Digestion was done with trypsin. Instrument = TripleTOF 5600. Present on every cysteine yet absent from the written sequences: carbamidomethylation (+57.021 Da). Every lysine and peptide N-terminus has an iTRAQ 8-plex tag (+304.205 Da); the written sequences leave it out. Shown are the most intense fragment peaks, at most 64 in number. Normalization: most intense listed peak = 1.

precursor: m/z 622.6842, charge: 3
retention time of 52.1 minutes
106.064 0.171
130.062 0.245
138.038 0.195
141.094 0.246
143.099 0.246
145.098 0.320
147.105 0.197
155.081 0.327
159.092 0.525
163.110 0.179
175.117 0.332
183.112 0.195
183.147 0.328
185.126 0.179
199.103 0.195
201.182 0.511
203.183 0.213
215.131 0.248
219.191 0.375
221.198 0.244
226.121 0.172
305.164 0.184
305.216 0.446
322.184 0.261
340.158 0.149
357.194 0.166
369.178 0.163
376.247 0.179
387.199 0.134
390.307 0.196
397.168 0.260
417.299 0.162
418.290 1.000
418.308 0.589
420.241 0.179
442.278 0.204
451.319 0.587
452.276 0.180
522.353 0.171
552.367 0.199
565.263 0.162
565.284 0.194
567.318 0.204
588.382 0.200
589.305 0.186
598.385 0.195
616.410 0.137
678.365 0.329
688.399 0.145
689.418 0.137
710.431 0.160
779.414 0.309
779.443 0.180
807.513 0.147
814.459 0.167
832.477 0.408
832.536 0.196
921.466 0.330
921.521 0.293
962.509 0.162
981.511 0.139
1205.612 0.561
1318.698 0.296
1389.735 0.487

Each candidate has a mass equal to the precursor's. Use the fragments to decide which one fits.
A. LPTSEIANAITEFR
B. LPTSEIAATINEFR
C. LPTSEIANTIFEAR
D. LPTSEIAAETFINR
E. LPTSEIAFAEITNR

The peptide is LPTSEIAATINEFR (B). Number of matched b and y ions: 6 for A, 9 for B, 4 for C, 5 for D and 4 for E.

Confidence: 0.99
Peak identities: y1 at 175.12; y3(2+) at 226.12; y2-17 at 305.16; y2 at 322.18; a1 at 390.31; b1 at 418.29; y4 at 565.26; b3-18 at 598.39; y5 at 678.37; y6 at 779.41; b5-18 at 814.46; b5 at 832.48; y8 at 921.47